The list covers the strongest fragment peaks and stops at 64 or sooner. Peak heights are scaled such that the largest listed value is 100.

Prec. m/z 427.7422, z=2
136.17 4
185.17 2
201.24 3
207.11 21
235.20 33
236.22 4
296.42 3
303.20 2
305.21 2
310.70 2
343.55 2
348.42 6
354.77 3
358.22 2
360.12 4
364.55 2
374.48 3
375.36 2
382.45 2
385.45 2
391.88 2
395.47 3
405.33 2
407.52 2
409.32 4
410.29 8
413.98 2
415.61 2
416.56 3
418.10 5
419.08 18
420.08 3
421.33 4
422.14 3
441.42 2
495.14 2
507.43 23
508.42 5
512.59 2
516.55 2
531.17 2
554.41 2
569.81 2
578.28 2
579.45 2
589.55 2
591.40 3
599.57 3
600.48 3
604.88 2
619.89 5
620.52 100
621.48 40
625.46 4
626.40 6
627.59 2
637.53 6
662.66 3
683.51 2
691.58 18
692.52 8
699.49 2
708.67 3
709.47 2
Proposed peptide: YALFNVK
Reliability: very likely
Modifications: none | Precursor error: +0.1 ppm | Intensity explained: 65% | Neutral mass: 853.470 Da
Fragment ions:
620.52 y5
621.48 y5 M+1
235.20 b2
507.43 y4
207.11 a2
691.58 y6
419.08 prec-18^2
692.52 y6 M+1
348.42 b3
508.42 y4 M+1
591.40 b5-18

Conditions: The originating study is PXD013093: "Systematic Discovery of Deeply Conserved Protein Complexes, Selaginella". The sample material stems from Selaginella moellendorffii. Sample details: run type: fraction series; material: green tissue; extract: native protein extract, size exclusion chromatography; fraction: SEC fraction 05. For digestion, trypsin was used. The peptides were measured on Orbitrap Fusion Lumos. The fragment scans are low resolution (about ±0.5 m/z).